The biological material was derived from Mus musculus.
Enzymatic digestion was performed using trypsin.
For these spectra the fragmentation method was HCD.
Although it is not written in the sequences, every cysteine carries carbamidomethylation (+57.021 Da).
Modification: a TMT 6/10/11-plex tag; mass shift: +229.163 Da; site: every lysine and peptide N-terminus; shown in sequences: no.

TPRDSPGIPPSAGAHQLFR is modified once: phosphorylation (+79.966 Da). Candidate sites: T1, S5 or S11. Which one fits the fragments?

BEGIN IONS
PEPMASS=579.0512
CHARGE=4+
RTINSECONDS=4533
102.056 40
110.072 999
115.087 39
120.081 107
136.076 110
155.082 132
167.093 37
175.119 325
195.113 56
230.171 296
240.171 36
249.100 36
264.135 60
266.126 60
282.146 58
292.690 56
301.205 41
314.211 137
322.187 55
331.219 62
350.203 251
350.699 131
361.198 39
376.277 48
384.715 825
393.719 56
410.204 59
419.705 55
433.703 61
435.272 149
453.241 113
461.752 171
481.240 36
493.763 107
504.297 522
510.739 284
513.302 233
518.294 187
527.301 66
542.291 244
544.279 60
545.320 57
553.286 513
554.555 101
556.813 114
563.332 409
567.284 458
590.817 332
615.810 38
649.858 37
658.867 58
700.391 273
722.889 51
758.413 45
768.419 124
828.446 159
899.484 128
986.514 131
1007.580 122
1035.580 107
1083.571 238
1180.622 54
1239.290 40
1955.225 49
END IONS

S5 is the site: TPRDS(ph)PGIPPSAGAHQLFR. Placement on S5 fits b(3)(2+) at 292.690, b(1) at 331.219 and b(4)(2+) at 350.203; placement on T1 does not. There is a fit between b(7)(2+) at 510.739, b(8)(2+) at 567.284 and y(11)(2+) at 590.817 and S5, and none between b(7)(2+) at 510.739, b(8)(2+) at 567.284 and y(11)(2+) at 590.817 and S11.

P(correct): 0.99
Annotation: 175.119 -> y(1) | 322.187 -> y(2) | 435.272 -> y(3) | 563.332 -> y(4) | 700.391 -> y(5) | 350.699 -> y(5)(2+) | 828.446 -> y(7) | 899.484 -> y(8) | 986.514 -> y(9) | 493.763 -> y(9)(2+) | 1083.571 -> y(10) | 542.291 -> y(10)(2+) | 1180.622 -> y(11) | 590.817 -> y(11)(2+) | 331.219 -> b(1) | 292.690 -> b(3)(2+) | 350.203 -> b(4)(2+) | 433.703 -> b(5)(2+) | 510.739 -> b(7)(2+) | 567.284 -> b(8)(2+) | 615.810 -> b(9)(2+) | 545.320 -> y(4)-H2O | 768.419 -> b(5)-H3PO4 | 384.715 -> b(5)-H3PO4(2+) | 461.752 -> b(7)-H3PO4(2+) | 1035.580 -> b(8)-H3PO4 | 518.294 -> b(8)-H3PO4(2+) | 658.867 -> b(11)-H3PO4(2+) | 722.889 -> b(13)-H3PO4(2+) | 758.413 -> b(14)-H3PO4(2+) | 554.555 -> precursor-H3PO4(4+) | 155.082 -> int PG | 195.113 -> int PP | 264.135 -> int PPS-H2O | 266.126 -> int HQ | 282.146 -> int PPS | 410.204 -> int PPSAG | 481.240 -> int PPSAGA | 110.072 -> imm(H) | 120.081 -> imm(F) | 230.171 -> cleaved tag